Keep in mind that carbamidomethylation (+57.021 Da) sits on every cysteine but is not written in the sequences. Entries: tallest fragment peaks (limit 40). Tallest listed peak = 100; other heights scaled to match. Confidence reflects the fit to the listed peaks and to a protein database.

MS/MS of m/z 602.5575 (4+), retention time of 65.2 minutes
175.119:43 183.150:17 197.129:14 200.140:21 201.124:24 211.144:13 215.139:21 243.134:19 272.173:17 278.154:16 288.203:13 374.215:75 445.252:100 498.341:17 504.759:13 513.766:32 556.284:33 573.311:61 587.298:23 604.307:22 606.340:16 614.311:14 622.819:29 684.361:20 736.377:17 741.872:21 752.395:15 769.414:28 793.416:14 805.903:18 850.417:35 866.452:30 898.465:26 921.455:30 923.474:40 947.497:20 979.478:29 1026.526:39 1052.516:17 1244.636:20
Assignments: 175.119 = y1, 215.139 = internal EL-CO, 243.134 = internal EL, 374.215 = y4, 445.252 = y5, 504.759 = b8-H2O^2+, 513.766 = b8^2+, 556.284 = y6-NH3, 573.311 = y6, 587.298 = b9^2+, 614.311 = b10-NH3^2+, 622.819 = b10^2+, 736.377 = y7, 752.395 = b6-NH3, 769.414 = b6, 850.417 = y9, 898.465 = b7, 921.455 = y10, 1026.526 = b8, 1244.636 = b10
Proposed peptide: QLRELEEQFALEAGGYQAGAAR, 0.99
PTMs: none
Calculated monoisotopic mass: 2406.1928 Da
Mass error: +3.4 ppm
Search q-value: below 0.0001

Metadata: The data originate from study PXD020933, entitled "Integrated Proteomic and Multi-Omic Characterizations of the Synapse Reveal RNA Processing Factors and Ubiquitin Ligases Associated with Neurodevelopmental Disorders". The study's record names Homo sapiens and Mus musculus. Recorded for this sample: strain: hiPSC-derived induced neurons; material: induced neurons; time: 3 weeks; extract: postsynaptic density fraction. The peptides result from digestion with trypsin. Instrument and fragmentation method: Q Exactive, HCD.